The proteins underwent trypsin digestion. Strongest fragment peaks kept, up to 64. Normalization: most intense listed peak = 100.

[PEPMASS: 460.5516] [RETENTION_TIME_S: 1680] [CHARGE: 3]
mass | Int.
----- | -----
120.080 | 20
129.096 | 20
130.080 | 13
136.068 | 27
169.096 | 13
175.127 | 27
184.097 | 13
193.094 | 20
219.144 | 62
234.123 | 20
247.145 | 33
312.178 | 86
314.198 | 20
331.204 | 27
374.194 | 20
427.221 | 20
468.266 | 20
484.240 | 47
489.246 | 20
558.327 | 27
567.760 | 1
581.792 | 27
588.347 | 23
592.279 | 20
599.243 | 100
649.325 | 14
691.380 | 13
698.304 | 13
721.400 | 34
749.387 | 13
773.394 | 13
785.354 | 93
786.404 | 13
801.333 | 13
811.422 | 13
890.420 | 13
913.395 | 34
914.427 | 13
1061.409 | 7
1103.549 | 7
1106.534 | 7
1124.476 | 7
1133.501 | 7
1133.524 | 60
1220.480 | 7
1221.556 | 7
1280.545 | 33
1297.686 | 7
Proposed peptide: VFGYQSVDGDHR
Assignment confidence: firm, 99%
Monoisotopic mass: 1378.6266 Da
Precursor mass error: +4.6 ppm
Intensity explained: 47%
Interpreted peaks: y2 at 312.18; y3 at 427.22; y4 at 484.24; y5 at 599.24; y6 at 698.30; y7 at 785.35; y8 at 913.40; y10 at 1133.50; y11 at 1280.55; b2 at 247.15; a2 at 219.14; immonium F at 120.08